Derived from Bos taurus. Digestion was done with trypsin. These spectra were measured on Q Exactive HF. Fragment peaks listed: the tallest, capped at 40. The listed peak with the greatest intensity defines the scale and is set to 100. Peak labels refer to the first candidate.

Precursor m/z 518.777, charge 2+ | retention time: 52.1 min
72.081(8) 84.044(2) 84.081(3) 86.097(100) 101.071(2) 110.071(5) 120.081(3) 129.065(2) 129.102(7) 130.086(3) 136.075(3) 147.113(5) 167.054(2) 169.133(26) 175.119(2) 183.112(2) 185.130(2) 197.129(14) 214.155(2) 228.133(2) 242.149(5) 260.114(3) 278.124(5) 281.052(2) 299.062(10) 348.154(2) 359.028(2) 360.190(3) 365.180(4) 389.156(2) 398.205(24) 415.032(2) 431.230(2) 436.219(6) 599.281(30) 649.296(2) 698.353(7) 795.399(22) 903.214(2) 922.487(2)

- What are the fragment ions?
  147.113 y1, 365.180 y2, 436.219 y3, 599.281 y4, 698.353 y5, 795.399 y6, 398.205 y6++, 129.065 b2, 242.149 b3, 129.102 y1-H2O, 130.086 y1-NH3, 348.154 y2-NH3, 101.071 a2, 214.155 a3, 169.133 int(PV-CO), 197.129 int(PV), 360.190 int(PVY), 431.230 int(PVYA), 649.296 int(PVYAW[Dioxidation]), 72.081 immonium V, 84.081 immonium K-NH3, 86.097 immonium L/I, 136.075 immonium Y

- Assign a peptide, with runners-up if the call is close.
  1. AGIPVYAW[Dioxidation]K, probability 0.90

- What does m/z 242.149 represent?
  The ion b3 gives the peak at m/z 242.149; it corresponds to the first 3 residues (AGI), charge 1+.

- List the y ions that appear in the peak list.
  y1, y2, y3, y4, y5 and y6.

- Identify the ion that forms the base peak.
  The ion observed at m/z 86.097 is immonium L/I. It represents the immonium ion of leucine or isoleucine.

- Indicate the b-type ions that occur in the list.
  b2 and b3.